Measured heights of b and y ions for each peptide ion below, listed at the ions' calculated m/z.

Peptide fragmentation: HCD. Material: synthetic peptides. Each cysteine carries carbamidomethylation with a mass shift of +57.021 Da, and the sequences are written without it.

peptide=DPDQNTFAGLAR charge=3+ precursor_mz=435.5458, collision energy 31
{175.119, 261}(y1) {180.124, 13}(y3^2) {208.634, 10}(y4^2)
{213.087, 129}(b2) {244.153, 11}(y5^2) {246.156, 229}(y2)
{328.114, 53}(b3) {359.240, 114}(y3) {416.262, 999}(y4)
{456.173, 66}(b4) {487.299, 943}(y5) {570.215, 64}(b5)
{634.367, 65}(y6) {671.263, 7}(b6)

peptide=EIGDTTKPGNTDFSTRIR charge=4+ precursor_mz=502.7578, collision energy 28
{175.119, 16}(y1) {243.134, 27}(b2) {288.203, 3}(y2)
{316.696, 6}(y5^2) {332.514, 5}(y8^3) {390.230, 147}(y6^2)
{421.886, 78}(y11^3) {447.743, 26}(y7^2) {464.585, 89}(y12^3)
{498.267, 98}(y8^2) {531.950, 299}(y14^3) {555.289, 26}(y9^2)
{570.292, 111}(y15^3) {583.799, 69}(y10^2) {589.299, 999}(y16^3)
{626.994, 29}(y17^3) {632.326, 856}(y11^2) {696.373, 71}(y12^2)
{746.897, 36}(y13^2) {779.452, 7}(y6) {797.421, 5}(y14^2)

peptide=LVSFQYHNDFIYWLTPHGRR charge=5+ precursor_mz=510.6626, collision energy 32
{130.085, 18}(y3^3) {175.119, 105}(y1) {213.160, 166}(b2)
{263.154, 40}(y4^2) {300.192, 15}(b3) {311.680, 269}(y5^2)
{341.526, 17}(y8^3) {362.204, 275}(y6^2) {388.242, 33}(y3)
{395.881, 17}(y9^3) {418.746, 650}(y7^2) {511.786, 999}(y8^2)
{525.300, 22}(y4) {552.759, 53}(b9^2) {593.317, 771}(y9^2)
{604.641, 27}(y14^3) {622.353, 88}(y5) {649.859, 41}(y10^2)
{723.394, 20}(y11^2) {723.401, 20}(y6) {738.382, 17}(b6)
{836.485, 21}(y7) {837.929, 35}(y13^2) {906.458, 23}(y14^2)
{1104.511, 82}(b9) {1251.579, 102}(b10) {1364.663, 25}(b11)

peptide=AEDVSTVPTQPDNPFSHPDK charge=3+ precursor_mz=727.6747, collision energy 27
{147.113, 17}(y1) {201.087, 221}(b2) {316.114, 468}(b3)
{359.193, 116}(y3) {414.206, 17}(y7^2) {415.182, 84}(b4)
{471.227, 10}(y8^2) {496.251, 24}(y4) {502.214, 29}(b5)
{577.267, 80}(y10^2) {583.283, 20}(y5) {603.262, 27}(b6)
{641.297, 29}(y11^2) {691.820, 27}(y12^2) {702.330, 22}(b7)
{730.352, 11}(y6) {740.347, 999}(y13^2) {789.881, 144}(y14^2)
{827.405, 57}(y7) {840.405, 52}(y15^2) {883.921, 235}(y16^2)
{933.455, 55}(y17^2) {941.448, 41}(y8) {990.969, 99}(y18^2)
{1056.474, 14}(y9) {1153.527, 270}(y10) {1281.586, 11}(y11)
{1382.634, 20}(y12) {1479.686, 165}(y13)